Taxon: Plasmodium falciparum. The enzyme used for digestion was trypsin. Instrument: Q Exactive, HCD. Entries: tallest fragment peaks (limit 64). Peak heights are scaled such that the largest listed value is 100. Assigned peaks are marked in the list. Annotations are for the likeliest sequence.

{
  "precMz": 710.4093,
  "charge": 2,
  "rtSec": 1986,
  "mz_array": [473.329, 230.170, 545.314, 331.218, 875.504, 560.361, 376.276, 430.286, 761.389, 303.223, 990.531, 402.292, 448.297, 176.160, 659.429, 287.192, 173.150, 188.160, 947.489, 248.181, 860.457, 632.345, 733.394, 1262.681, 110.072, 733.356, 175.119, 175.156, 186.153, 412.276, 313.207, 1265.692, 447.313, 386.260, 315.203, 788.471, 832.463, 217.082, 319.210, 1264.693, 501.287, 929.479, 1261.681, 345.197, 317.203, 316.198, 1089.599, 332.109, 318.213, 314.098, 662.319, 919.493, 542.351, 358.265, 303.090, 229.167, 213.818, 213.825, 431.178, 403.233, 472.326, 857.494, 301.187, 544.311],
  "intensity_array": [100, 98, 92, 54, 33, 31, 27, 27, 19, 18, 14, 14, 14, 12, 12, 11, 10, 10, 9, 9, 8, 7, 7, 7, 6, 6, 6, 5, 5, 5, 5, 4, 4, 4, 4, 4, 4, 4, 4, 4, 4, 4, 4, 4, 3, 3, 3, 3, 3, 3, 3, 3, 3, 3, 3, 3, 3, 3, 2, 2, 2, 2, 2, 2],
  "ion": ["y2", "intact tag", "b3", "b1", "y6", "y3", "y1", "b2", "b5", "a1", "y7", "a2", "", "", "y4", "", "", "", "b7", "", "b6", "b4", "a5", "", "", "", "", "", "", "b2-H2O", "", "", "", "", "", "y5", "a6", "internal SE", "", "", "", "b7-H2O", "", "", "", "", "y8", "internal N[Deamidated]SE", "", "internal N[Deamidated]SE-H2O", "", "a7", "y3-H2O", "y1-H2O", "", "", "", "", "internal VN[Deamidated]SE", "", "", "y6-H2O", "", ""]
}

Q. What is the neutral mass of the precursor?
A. Mass (neutral) 1418.804 Da, computed as (m/z − 1.00728) × 2.

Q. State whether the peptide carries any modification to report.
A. Yes, namely a TMT 6/10/11-plex tag on the N-terminus, deamidation on N3 and a TMT 6/10/11-plex tag on K9.

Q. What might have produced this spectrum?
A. [TMT6plex]-TVN[Deamidated]SEVSPK[TMT6plex], very high

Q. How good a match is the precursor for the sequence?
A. The error is +1.3 ppm, given a calculated m/z of 710.4084.

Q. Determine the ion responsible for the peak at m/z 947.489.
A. The signal at m/z 947.489 is annotated b7: the first 7 residues (TVNSEVS), charge 1+.

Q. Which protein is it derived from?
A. Early transcribed membrane protein 10.2 (C5HWX6), residues 114 to 122; number of other genes with the same peptide: 13.